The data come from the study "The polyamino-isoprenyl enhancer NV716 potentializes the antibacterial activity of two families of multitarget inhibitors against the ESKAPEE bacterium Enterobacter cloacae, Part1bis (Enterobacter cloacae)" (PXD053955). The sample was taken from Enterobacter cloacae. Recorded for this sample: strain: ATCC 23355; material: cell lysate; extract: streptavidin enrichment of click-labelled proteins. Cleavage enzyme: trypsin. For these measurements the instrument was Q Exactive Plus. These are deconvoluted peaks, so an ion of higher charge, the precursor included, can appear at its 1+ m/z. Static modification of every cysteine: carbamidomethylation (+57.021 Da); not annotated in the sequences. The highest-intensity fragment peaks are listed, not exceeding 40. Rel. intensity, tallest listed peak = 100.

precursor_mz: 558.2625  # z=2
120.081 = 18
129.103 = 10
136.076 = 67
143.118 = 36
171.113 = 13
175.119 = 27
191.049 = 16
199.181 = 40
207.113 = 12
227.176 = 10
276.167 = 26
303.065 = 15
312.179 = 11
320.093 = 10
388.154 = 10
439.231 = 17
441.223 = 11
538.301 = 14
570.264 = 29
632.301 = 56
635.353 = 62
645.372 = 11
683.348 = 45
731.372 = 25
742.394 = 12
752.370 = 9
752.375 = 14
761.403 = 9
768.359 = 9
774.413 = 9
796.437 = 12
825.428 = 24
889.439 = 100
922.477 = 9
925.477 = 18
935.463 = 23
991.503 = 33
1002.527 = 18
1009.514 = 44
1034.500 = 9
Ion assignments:
mz,ion
175.119,y1
312.179,y2
441.223,y3
570.264,y4
683.348,y5
796.437,y6
925.477,y7
191.049,b1
320.093,b2
Candidates, best first:
#1 [Carbamyl]-M[Oxidation]ELLEEHR | 90%
Modified residues: carbamylation on the N-terminus and oxidation on M1 | Molecular formula: C45H74N14O17S | Monoisotopic mass: 1114.5077 Da | Precursor mass error: +2.5 ppm | Share of listed intensity explained: 19% | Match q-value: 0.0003 | Measured neutral mass: 1114.510 Da